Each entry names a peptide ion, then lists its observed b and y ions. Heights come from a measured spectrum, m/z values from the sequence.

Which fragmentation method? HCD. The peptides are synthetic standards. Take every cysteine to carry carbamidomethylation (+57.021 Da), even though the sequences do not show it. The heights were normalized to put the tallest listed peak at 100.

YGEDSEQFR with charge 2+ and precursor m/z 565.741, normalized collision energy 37
175.119 31 y1
221.092 58 b2
322.187 22 y2
350.135 6 b3
450.246 36 y3
465.162 2 b4
579.289 19 y4
666.321 86 y5
781.348 59 y6
910.390 31 y7
967.412 100 y8

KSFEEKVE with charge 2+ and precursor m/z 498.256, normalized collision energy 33
148.060 81 y1
216.134 19 b2
247.129 54 y2
363.203 12 b3
375.224 50 y3
424.729 31 b7 2+
492.245 19 b4
504.266 38 y4
621.288 69 b5
633.309 62 y5
749.383 100 b6
780.377 35 y6
848.451 15 b7
867.409 65 y7

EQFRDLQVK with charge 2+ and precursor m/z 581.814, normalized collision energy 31
147.113 100 y1
244.166 12 y4 2+
246.181 42 y2
258.108 7 b2
374.240 6 y3
395.198 7 b6 2+
459.227 23 b7 2+
487.324 18 y4
517.293 19 y8 2+
676.305 27 b5
758.452 7 y6
789.389 19 b6
905.520 9 y7
917.448 81 b7
1016.516 39 b8

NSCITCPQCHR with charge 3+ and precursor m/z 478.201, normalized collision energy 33
175.119 20 y1
202.082 15 b2
312.178 9 y2
349.164 31 y5 2+
362.113 4 b3
429.179 17 y6 2+
472.209 25 y3
479.703 20 y7 2+
536.245 8 y8 2+
600.267 11 y4
616.260 5 y9 2+
697.320 100 y5
857.351 20 y6
958.398 27 y7

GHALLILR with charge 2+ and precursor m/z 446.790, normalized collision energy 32
175.119 22 y1
195.088 96 b2
266.125 34 b3
288.203 5 y2
379.209 5 b4
401.287 10 y3
418.279 12 y7 2+
492.293 4 b5
514.371 23 y4
605.377 2 b6
627.455 42 y5
698.492 100 y6